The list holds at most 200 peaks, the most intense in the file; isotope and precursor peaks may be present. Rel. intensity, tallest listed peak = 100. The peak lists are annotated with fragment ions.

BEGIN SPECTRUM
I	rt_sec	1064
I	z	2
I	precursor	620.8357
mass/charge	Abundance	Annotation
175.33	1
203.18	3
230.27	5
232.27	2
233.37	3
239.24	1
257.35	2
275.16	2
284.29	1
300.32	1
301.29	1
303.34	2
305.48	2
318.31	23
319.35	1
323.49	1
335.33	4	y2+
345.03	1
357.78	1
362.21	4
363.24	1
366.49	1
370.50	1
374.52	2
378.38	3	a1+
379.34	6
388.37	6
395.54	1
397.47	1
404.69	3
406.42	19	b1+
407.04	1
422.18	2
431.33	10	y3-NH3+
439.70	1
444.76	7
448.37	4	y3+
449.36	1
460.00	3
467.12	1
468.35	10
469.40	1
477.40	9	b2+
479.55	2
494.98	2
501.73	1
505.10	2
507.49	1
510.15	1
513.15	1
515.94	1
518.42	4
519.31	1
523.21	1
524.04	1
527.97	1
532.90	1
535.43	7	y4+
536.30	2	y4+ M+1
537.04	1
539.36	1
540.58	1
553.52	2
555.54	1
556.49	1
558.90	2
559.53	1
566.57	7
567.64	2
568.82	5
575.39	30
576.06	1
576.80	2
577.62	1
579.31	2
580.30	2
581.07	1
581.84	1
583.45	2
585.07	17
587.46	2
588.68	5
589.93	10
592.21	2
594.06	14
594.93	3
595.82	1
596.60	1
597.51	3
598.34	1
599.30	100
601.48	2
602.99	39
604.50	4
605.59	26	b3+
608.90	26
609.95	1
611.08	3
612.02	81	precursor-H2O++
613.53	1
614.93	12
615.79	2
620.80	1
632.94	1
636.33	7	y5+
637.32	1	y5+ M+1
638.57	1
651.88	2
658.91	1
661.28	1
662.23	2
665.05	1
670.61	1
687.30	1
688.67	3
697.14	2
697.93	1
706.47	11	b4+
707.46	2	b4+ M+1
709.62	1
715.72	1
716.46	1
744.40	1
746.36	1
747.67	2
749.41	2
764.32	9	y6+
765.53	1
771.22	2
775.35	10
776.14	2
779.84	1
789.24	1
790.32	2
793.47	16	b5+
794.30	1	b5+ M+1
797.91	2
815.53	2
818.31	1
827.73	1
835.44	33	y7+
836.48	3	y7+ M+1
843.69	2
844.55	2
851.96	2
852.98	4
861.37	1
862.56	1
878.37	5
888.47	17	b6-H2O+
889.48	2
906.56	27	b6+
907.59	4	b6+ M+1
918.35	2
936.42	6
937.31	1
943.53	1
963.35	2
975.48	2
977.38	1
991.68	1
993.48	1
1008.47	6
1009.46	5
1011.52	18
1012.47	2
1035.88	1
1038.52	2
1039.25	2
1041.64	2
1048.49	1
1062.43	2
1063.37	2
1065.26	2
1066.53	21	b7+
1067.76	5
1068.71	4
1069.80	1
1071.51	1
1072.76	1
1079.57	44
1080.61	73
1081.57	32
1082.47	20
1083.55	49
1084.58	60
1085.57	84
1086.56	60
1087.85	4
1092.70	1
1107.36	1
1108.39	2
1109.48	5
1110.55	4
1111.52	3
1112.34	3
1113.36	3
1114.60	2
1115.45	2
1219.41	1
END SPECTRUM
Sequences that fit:
1) (+304.21)-TAQTSIC(+57.02)R | confident
Chemical formula: C44[13C]7H90N14[15N]2O17S
Theoretical neutral mass: 1239.6566 Da
Precursor mass error: +0.2 ppm
Share of listed intensity explained: 24%
Protein: Probable E3 ubiquitin-protein ligase HECTD4 (HECTD4, Q9Y4D8)
Residues: 1630-1637
Organism: Homo sapiens
Measured neutral mass: 1239.657 Da
Stretches of unproven order: none

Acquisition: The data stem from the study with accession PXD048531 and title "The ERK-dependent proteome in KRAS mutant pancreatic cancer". Sample: Homo sapiens. Sample conditions: material: cultured cells; health: pancreatic ductal adenocarcinoma (KRAS mutant); extract: total peptides (global proteome); multiplexed conditions: SCH772984 1 uM vs vehicle (DMSO), 1 h and 24 h; fraction: 15. enzyme=trypsin. Which instrument and fragmentation? Orbitrap Fusion Lumos and CID. Low-resolution MS/MS; allow 0.5 m/z on fragment masses.